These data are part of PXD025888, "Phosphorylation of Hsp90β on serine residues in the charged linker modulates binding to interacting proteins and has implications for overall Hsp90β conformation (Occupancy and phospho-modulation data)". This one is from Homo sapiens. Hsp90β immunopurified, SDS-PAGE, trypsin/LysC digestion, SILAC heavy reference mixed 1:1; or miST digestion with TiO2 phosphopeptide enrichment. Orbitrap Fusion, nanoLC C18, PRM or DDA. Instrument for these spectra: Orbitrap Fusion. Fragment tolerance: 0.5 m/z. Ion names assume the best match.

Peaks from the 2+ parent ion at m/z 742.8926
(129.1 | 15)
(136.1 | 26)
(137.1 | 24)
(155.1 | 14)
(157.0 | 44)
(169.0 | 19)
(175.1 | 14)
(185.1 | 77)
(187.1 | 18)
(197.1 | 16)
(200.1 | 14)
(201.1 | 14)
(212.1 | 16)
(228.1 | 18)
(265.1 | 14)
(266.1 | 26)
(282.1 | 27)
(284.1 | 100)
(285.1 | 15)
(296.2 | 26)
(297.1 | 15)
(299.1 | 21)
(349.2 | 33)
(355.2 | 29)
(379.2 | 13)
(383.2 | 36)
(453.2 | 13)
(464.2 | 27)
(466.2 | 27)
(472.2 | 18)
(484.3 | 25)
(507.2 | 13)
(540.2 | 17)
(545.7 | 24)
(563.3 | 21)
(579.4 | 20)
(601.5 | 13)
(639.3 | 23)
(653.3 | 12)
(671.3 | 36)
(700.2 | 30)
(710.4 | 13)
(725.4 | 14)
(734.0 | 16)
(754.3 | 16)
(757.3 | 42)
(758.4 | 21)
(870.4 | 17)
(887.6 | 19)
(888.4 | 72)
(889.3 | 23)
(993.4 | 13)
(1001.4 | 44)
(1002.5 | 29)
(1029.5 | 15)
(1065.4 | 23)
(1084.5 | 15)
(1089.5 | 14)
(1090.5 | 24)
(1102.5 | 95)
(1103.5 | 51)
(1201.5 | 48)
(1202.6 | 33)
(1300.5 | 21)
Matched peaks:
m/z 155.1: y1 +K(+8)
m/z 212.1: y2 +G
m/z 349.2: y3 +H
m/z 464.2: y4 +D
m/z 563.3: y5 +V
m/z 757.3: y7 +GH
m/z 379.2: y7 2+
m/z 888.4: y8 +M
m/z 1001.4: y9 +I
m/z 1102.5: y10 +T
m/z 1201.5: y11 +V
m/z 601.5: y11 2+
m/z 1300.5: y12 +V
m/z 185.1: b2 +SP
m/z 284.1: b3 +V
m/z 383.2: b4 +V
m/z 484.3: b5 +T
m/z 870.4: y8-H2O
m/z 1084.5: y10-H2O
m/z 266.1: b3-H2O
m/z 466.2: b5-H2O
m/z 579.4: b6-H2O
m/z 710.4: b7-H2O
m/z 157.0: a2
m/z 355.2: a4
m/z 734.0: p-H2O 2+
m/z 758.4: y7 isotope
m/z 889.3: y8 isotope
m/z 1002.5: y9 isotope
m/z 1103.5: y10 isotope
m/z 1202.6: y11 isotope
Top hit: SPVVTIMGHVDHGK(+8) (very strong)
Molecular formula: C58[13C]6H105N17[15N]2O19S | Calculated monoisotopic mass: 1483.7697 Da | Matched intensity: 63% | Protein: Translation initiation factor IF-2, mitochondrial (MTIF2, P46199) | Neutral mass: 1483.771 Da | Residues whose order the peaks leave open: S1-P2, G8-H9